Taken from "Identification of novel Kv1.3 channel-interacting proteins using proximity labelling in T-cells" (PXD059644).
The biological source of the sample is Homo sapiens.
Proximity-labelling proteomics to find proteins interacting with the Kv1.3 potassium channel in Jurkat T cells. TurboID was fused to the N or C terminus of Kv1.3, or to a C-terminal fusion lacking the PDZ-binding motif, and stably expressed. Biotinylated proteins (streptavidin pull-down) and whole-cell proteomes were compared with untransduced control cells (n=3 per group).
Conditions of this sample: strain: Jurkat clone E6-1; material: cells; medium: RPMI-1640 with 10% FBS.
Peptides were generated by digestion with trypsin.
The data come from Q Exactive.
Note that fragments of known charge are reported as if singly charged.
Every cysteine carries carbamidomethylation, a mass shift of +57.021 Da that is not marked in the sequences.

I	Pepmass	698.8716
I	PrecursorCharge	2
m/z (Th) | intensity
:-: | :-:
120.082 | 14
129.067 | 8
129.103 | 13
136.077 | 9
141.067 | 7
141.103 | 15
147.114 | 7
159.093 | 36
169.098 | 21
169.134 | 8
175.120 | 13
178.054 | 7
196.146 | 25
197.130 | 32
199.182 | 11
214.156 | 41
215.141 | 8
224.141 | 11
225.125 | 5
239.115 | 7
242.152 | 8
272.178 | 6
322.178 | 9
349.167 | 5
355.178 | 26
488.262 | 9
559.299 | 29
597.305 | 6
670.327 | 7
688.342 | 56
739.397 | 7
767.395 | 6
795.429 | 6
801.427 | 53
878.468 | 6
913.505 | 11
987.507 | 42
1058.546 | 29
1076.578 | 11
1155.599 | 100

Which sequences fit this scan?
QLPAWIEAANQR
Conf.: 99%

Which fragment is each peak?
1155.599 (y(10)), 688.342 (y(6)), 801.427 (y(7)), 987.507 (y(8)), 214.156 (a(2)), 159.093 (W immonium), 559.299 (y(5)), 1058.546 (y(9)), 355.178 (internal PAW), 169.098 (internal PA), 141.103 (internal PA-CO), 175.120 (y(1)), 224.141 (b(2)-H2O), 322.178 (b(3)-NH3), 488.262 (y(4)), 242.152 (b(2)), 670.327 (y(6)-H2O), 597.305 (internal PAWIE), 225.125 (b(2)-NH3)